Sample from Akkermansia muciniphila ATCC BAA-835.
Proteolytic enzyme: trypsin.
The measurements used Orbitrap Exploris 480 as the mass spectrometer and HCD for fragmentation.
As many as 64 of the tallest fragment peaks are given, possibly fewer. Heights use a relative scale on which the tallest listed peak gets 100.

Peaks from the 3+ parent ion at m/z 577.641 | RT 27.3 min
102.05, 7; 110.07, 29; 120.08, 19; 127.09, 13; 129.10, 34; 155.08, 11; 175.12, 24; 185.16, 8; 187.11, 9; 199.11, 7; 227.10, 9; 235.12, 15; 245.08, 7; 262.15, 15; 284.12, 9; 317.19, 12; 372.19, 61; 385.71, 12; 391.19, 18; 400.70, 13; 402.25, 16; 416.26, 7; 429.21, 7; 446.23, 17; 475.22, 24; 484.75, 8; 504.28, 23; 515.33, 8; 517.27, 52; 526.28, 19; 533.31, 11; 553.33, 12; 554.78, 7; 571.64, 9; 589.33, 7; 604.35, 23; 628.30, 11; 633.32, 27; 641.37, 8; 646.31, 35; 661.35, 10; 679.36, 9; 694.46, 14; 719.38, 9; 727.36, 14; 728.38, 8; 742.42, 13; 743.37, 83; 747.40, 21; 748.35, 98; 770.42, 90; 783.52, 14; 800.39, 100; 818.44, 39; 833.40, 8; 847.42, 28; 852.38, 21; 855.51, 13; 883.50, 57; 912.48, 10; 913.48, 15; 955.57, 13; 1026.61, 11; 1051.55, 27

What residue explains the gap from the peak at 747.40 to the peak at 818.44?
The spacing of 71.04 matches alanine (A), whose residue mass is 71.04.

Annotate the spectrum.
175.12 y1, 317.19 y3, 446.23 y4, 517.27 y5, 646.31 y6, 743.37 y7, 372.19 y7(2+), 800.39 y8, 400.70 y8(2+), 913.48 y9, 589.33 b5, 747.40 b7, 818.44 b8, 429.21 y4-17, 628.30 y6-18, 187.11 a2, 571.64 p-18(3+), 284.12 GPE internal, 102.05 Imm-E, 120.08 Imm-F

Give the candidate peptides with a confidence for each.
1. DVKFVSAAIGPEAEAAR 99%

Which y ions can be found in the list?
y1, y3, y4, y5, y6, y7, y8 and y9.